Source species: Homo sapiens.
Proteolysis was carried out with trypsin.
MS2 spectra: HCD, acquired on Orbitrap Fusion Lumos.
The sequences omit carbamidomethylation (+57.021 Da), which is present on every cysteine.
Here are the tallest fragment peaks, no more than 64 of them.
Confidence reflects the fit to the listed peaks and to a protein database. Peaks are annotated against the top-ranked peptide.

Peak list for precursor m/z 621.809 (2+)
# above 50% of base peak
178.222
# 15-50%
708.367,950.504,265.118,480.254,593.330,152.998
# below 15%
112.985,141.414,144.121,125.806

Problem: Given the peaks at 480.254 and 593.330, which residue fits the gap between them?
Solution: A difference of 113.076 is observed; it matches leucine or isoleucine (L/I), residue mass 113.084.

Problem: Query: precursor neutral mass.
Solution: Neutral mass = 2 × (m/z − 1.00728) = 1241.603 Da.

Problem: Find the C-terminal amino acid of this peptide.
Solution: The residue is arginine (R).

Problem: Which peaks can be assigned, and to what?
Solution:
- 265.118: a(2)
- 480.254: y(4)
- 593.330: y(5)
- 708.367: y(6)
- 950.504: y(7)

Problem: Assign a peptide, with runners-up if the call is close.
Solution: YEK[+114.0429]DIAAYR (99%)

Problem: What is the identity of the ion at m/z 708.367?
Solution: m/z 708.367 is y(6): the last 6 residues (DIAAYR), charge 1+.

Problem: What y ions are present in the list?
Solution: y4, y5, y6 and y7.

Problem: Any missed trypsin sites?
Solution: None present.